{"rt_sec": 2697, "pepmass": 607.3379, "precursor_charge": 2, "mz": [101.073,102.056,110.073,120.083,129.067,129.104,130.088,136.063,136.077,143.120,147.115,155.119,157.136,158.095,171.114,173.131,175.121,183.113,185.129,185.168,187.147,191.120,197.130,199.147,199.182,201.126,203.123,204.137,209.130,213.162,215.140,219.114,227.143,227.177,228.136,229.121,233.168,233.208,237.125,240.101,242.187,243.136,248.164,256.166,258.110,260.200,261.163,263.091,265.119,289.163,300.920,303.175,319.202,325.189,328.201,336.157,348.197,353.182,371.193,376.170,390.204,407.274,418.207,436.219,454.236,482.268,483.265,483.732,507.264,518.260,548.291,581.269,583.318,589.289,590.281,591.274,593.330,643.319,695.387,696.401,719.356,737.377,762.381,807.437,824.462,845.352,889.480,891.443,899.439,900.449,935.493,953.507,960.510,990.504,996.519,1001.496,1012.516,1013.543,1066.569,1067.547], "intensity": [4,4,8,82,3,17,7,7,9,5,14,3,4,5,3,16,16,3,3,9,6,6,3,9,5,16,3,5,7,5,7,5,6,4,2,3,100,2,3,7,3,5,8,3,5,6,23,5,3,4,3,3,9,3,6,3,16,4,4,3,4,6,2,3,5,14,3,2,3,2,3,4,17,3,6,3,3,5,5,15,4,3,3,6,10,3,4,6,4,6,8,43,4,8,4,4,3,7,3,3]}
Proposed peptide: FIEQLTYATK [near certain]
Calculated monoisotopic mass: 1212.6390 Da | Explained intensity: 55% | Bond coverage: 8 of 9 | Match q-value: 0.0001 | Protein match: Transcription-repair-coupling factor (mfd, A0A2X0SDE7) | Species: Brochothrix thermosphacta | Precursor neutral mass: 1212.661 Da | Order taken from the database: F1-I2
Assignments: imm(Q) 101.073, imm(E) 102.056, imm(F) 120.083, y1-H2O+ 129.104, y1-NH3+ 130.088, imm(Y) 136.077, y1+ 147.115, internal-LT-CO 187.147, internal-LT-H2O 197.130, internal-LT 215.140, a2+ 233.168, internal-EQ-H2O 240.101, internal-IE 243.136, y2+ 248.164, internal-EQ 258.110, b2+ 261.163, y3+ 319.202, internal-TYA 336.157, b3+ 390.204, y4+ 482.268, b4+ 518.260, y5+ 583.318, y6+ 696.401, y7-NH3+ 807.437, y7+ 824.462, y8-H2O+ 935.493, y8+ 953.507, b9+ 1067.547

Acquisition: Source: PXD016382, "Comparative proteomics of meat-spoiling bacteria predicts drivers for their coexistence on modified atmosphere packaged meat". Sample conditions: material: bacterial cells; medium: meat simulation medium; time: exponential growth phase. The peptides come from proteins digested with trypsin. Mass spectrometer Q Exactive HF-X, fragmentation HCD.